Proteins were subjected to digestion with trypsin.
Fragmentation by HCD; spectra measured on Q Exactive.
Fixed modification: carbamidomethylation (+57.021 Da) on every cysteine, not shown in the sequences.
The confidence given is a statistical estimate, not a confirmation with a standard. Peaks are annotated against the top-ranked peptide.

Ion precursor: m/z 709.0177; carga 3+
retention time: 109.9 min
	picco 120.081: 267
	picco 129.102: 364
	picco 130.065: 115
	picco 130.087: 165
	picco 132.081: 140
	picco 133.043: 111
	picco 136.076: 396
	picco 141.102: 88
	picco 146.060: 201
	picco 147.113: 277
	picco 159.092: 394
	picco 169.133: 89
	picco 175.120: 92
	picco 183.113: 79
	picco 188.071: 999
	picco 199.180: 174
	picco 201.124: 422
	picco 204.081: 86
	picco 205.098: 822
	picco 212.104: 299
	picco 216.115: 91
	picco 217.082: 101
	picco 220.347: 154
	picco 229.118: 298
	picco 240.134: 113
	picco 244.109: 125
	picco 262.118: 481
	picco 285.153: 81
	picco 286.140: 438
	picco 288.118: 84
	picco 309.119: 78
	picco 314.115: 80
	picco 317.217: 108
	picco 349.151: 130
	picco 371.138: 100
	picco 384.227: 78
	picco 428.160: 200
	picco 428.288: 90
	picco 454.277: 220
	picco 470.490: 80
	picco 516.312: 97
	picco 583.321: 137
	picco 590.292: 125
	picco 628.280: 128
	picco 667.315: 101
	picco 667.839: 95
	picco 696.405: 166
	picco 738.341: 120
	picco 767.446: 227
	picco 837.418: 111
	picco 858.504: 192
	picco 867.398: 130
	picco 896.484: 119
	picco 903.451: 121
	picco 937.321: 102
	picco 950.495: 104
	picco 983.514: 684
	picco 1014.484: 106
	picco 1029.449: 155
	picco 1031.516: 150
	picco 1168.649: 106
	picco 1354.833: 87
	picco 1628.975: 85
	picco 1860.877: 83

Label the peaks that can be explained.
y1 +K	147.11
y3 +AV	317.22
y4 +H	454.28
y5 +E	583.32
y6 +I	696.41
y7 +A	767.45
y7^2	384.23
y8 +E	896.48
y9 +S	983.51
b2 +NP	212.10
b7	628.28
b11	1029.45
y1-H2O	129.10
y1-NH3	130.09
b3-NH3	309.12
int SEA	288.12
imm C(cam)	133.04

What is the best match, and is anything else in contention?
NPNTGGSLGCAISEAIEHAVK
Conf.: 99%
Close rivals: none found

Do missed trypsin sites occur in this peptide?
None were missed.

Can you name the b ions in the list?
b2, b7 and b11.

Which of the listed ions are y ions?
y1, y3, y4, y5, y6, y7, y8 and y9.

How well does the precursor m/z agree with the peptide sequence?
Against the calculated m/z of 709.0163, the error is +2.0 ppm.